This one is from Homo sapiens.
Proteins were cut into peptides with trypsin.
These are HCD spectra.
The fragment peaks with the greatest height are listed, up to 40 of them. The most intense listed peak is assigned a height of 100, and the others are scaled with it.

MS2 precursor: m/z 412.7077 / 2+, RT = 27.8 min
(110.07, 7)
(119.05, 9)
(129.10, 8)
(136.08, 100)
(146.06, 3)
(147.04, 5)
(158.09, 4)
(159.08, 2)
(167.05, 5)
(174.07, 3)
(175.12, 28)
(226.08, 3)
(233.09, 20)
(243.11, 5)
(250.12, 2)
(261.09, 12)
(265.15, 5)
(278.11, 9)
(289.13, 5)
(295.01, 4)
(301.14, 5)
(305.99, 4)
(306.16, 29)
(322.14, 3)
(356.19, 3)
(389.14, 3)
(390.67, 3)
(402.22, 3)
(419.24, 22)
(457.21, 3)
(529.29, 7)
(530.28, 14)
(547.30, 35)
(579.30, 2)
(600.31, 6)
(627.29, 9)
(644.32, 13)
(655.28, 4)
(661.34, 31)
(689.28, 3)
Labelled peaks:
- y1, 175.12
- y2, 306.16
- y3, 419.24
- y4, 547.30
- y5, 661.34
- b2, 278.11
- y1-NH3, 158.09
- y2-NH3, 289.13
- y3-NH3, 402.22
- y4-H2O, 529.29
- y4-NH3, 530.28
- y5-NH3, 644.32
- b2-NH3, 261.09
- b3-NH3, 389.14
- a2, 250.12
- internal-NQ, 243.11
- internal-NQL, 356.19
- imm(Y), 136.08
Potential peptides:
1. YNQLMR | 99%
Modified residues: none | Elemental formula: C35H57N11O10S | Mass error: -0.3 ppm | Share of listed intensity explained: 74% | Cleavages seen: 5 of 5